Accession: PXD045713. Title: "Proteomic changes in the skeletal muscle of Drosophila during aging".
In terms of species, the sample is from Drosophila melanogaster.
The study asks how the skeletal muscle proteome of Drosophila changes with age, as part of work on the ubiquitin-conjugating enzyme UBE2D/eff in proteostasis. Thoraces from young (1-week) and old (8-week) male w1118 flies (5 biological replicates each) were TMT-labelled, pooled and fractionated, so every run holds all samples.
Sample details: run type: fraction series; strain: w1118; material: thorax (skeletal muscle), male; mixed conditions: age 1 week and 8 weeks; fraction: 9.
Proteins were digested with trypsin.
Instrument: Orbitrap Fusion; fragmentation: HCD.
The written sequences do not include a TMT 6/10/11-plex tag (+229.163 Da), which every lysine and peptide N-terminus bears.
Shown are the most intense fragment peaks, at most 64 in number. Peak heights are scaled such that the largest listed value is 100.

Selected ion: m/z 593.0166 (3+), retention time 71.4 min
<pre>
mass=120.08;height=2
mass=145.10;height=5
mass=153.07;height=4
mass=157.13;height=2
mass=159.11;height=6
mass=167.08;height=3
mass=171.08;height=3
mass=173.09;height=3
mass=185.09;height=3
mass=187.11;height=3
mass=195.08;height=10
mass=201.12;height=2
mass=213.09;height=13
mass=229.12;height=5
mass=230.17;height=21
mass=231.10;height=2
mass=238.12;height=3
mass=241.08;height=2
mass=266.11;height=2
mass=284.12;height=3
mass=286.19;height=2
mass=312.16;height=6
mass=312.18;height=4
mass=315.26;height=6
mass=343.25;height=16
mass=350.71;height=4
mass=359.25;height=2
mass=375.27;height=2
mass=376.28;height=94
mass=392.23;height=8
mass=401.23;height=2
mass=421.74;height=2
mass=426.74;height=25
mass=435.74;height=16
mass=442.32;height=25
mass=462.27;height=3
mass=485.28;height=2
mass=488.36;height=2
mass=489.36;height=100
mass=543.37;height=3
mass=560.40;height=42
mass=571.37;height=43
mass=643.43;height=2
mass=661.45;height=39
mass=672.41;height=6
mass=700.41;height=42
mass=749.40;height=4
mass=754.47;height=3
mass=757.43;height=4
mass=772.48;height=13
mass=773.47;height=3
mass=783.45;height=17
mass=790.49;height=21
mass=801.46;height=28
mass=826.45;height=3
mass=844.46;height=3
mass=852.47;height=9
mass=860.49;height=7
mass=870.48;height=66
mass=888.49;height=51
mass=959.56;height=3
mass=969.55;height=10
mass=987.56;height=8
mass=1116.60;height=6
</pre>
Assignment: IVEETSVETAIK, 99%
Modified residues: only the fixed ones; Chemical formula: C73[13C]8H139N15[15N]2O26; Precursor mass error: -0.4 ppm; Intensity explained: 83%; Cleavages seen: 11 of 11; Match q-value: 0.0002; Protein: Titin (sls, Q9I7U4); Organism: Drosophila melanogaster; Observed mass: 1776.028 Da; Order taken from the database: none
What each peak is:
<pre>
mass=120.08;height=2 <unknown>
mass=145.10;height=5 <internal TA-CO>
mass=153.07;height=4 <unknown>
mass=157.13;height=2 <unknown>
mass=159.11;height=6 <internal SV-CO>
mass=167.08;height=3 <unknown>
mass=171.08;height=3 <unknown>
mass=173.09;height=3 <internal TA>
mass=185.09;height=3 <unknown>
mass=187.11;height=3 <internal SV>
mass=195.08;height=10 <unknown>
mass=201.12;height=2 <internal VE-CO>
mass=213.09;height=13 <internal ET-H2O>
mass=229.12;height=5 <internal VE>
mass=230.17;height=21 <cleaved tag>
mass=231.10;height=2 <internal ET>
mass=238.12;height=3 <unknown>
mass=241.08;height=2 <unknown>
mass=266.11;height=2 <unknown>
mass=284.12;height=3 <unknown>
mass=286.19;height=2 <unknown>
mass=312.16;height=6 <unknown>
mass=312.18;height=4 <unknown>
mass=315.26;height=6 <a1+>
mass=343.25;height=16 <b1+>
mass=350.71;height=4 <unknown>
mass=359.25;height=2 <y1-NH3+>
mass=375.27;height=2 <unknown>
mass=376.28;height=94 <y1+>
mass=392.23;height=8 <unknown>
mass=401.23;height=2 <unknown>
mass=421.74;height=2 <unknown>
mass=426.74;height=25 <unknown>
mass=435.74;height=16 <unknown>
mass=442.32;height=25 <b2+>
mass=462.27;height=3 <unknown>
mass=485.28;height=2 <unknown>
mass=488.36;height=2 <unknown>
mass=489.36;height=100 <y2+>
mass=543.37;height=3 <a3+>
mass=560.40;height=42 <y3+>
mass=571.37;height=43 <b3+>
mass=643.43;height=2 <y4-H2O+>
mass=661.45;height=39 <y4+>
mass=672.41;height=6 <a4+>
mass=700.41;height=42 <b4+>
mass=749.40;height=4 <unknown>
mass=754.47;height=3 <unknown>
mass=757.43;height=4 <unknown>
mass=772.48;height=13 <y5-H2O+>
mass=773.47;height=3 <y5-NH3+>
mass=783.45;height=17 <b5-H2O+>
mass=790.49;height=21 <y5+>
mass=801.46;height=28 <b5+>
mass=826.45;height=3 <unknown>
mass=844.46;height=3 <unknown>
mass=852.47;height=9 <unknown>
mass=860.49;height=7 <a6+>
mass=870.48;height=66 <b6-H2O+>
mass=888.49;height=51 <b6+>
mass=959.56;height=3 <y7-NH3+>
mass=969.55;height=10 <b7-H2O+>
mass=987.56;height=8 <b7+>
mass=1116.60;height=6 <b8+>
</pre>